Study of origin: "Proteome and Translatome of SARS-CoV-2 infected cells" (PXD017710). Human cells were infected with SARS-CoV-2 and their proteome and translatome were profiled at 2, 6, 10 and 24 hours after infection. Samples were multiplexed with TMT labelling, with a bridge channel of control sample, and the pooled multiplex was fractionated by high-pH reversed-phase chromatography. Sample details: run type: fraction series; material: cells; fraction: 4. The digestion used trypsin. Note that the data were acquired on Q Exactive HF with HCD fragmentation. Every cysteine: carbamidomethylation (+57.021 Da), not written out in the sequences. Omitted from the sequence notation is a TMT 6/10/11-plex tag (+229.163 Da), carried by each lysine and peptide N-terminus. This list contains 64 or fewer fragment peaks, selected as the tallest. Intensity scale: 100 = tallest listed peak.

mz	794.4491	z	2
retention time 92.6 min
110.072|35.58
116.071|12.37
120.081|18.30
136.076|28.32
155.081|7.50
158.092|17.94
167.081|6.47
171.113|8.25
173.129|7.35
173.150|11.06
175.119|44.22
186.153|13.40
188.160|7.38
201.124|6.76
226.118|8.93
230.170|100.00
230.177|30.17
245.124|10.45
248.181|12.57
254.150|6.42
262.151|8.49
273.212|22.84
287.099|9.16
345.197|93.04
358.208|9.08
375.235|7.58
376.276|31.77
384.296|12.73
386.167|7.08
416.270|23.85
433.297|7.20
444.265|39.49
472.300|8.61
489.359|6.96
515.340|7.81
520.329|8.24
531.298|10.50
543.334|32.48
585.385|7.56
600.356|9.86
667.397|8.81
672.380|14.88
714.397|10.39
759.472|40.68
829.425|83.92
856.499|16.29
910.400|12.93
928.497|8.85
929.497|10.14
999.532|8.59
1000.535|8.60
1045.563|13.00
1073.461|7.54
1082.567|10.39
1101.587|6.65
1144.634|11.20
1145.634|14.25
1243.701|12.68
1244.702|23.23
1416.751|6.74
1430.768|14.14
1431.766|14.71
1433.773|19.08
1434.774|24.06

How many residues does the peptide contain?
A total of 13 residues.

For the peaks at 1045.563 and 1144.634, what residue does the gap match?
Here the gap is 99.071, a match for valine (V) with its residue mass of 99.068.

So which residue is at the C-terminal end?
Arginine [R].

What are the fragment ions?
175.119: y1 +R, 262.151: y2 +S, 375.235: y3 +L, 759.472: y7, 1045.563: y10 +GND, 1144.634: y11 +V, 1243.701: y12 +V, 345.197: b1 +D, 444.265: b2 +V, 543.334: b3 +V, 600.356: b4 +G, 714.397: b5 +N, 829.425: b6 +D, 928.497: b7 +V, 999.532: b8 +A, 158.092: y1-NH3, 245.124: y2-NH3, 358.208: y3-NH3, 1082.567: b9-H2O, 416.270: a2, 515.340: a3, 171.113: internal-VA, 173.129: internal-LS-CO, 201.124: internal-LS, 287.099: internal-GND, 386.167: internal-VGND, 230.170: whole tag, 929.497: b7 13C, 1000.535: b8 13C, 1145.634: y11 13C

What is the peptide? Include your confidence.
DVVGNDVATILSR [99%]

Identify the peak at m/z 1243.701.
The signal at m/z 1243.701 corresponds to y12, namely the last 12 residues (VVGNDVATILSR), charge 1+.